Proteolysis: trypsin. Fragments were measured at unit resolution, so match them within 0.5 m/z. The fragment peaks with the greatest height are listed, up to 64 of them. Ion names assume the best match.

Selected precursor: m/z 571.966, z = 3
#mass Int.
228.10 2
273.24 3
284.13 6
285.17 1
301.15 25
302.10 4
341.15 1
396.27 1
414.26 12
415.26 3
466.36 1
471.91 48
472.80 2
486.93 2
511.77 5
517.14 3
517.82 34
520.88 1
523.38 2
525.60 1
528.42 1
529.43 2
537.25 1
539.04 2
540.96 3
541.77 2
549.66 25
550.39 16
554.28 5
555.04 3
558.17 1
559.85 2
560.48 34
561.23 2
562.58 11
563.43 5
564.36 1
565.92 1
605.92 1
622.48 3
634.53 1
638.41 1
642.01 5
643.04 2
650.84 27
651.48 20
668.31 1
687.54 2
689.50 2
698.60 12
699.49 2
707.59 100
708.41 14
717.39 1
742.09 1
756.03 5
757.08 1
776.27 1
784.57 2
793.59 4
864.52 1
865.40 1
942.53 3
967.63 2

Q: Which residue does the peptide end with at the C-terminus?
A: The residue is lysine (K).

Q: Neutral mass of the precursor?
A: The calculation (m/z − 1.00728) × 3 returns 1712.876 Da.

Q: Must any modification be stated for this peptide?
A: No, none.

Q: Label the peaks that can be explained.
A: 622.48 is y11 2+, 650.84 is y12 2+ +G, 707.59 is y13 2+ +L, 471.91 is y13 3+, 517.82 is y14 3+ +H, 301.15 is b2 +YH, 414.26 is b3 +L, 756.03 is b13 2+, 642.01 is y12-H2O 2+, 698.60 is y13-H2O 2+, 554.28 is b5-H2O, 273.24 is a2, 415.26 is b3 M+1

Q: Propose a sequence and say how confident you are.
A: YHLGTSFNRPTVHGK, probability 0.99